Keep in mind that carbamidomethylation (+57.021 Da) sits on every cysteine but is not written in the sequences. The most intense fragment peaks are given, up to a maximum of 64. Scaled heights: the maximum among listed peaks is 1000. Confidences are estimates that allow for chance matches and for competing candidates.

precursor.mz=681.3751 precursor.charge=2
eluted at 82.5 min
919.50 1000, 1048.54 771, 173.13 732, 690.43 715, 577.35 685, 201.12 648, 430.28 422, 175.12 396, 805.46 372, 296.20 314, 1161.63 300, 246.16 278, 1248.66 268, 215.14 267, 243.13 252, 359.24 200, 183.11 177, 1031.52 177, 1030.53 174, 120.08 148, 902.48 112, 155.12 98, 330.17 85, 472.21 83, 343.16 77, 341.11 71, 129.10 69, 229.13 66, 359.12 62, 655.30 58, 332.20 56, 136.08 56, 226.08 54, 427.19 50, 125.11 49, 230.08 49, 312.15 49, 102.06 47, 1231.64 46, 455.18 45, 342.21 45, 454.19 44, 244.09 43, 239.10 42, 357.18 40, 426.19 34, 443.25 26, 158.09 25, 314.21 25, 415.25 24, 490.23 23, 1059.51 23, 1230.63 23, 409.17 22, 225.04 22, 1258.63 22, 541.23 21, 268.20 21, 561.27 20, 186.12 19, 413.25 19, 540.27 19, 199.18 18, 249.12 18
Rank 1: LSLENDLFALAR (prob. 0.99)
PTMs: none
Calculated monoisotopic mass: 1360.7351 Da
Mass error: +0.4 ppm
Share of listed intensity explained: 93%
Cleavages seen: 11 of 11
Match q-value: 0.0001
From protein: Aminopeptidase (DPMN_188354, A0A9D4DQQ9)
Taxon: Dreissena polymorpha
Measured neutral mass: 1360.736 Da
Residues whose order the peaks leave open: none
Explained peaks: y8 (919.50) | y9 (1048.54) | a2 (173.13) | y6 (690.43) | y5 (577.35) | b2 (201.12) | y4 (430.28) | y1 (175.12) | y7 (805.46) | b3-H2O (296.20) | y10 (1161.63) | y2 (246.16) | y11 (1248.66) | int(LE-CO) (215.14) | int(LE) (243.13) | y3 (359.24) | b2-H2O (183.11) | y9-NH3 (1031.52) | y9-H2O (1030.53) | imm. F (120.08) | y8-NH3 (902.48) | int(SLE) (330.17) | int(LEND) (472.21) | int(NDL) (343.16) | int(END-H2O) (341.11) | y2-NH3 (229.13) | int(END) (359.12) | b6-NH3 (655.30) | int(LFA) (332.20) | int(EN-H2O) (226.08) | int(ND) (230.08) | int(SLE-H2O) (312.15) | imm. E (102.06) | y11-NH3 (1231.64) | y3-NH3 (342.21) | int(EN) (244.09) | int(LEN) (357.18) | b4 (443.25) | y1-NH3 (158.09) | b3 (314.21) | a4 (415.25) | int(NDLF) (490.23) | y4-NH3 (413.25)

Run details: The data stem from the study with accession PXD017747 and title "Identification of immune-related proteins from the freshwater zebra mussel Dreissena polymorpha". The sample was obtained from Dreissena polymorpha. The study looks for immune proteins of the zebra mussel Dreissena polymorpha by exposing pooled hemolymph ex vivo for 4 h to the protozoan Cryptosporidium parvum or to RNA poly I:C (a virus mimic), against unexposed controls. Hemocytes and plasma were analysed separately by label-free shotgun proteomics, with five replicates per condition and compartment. Digest: trypsin. Mass spectrometer used: Q Exactive HF.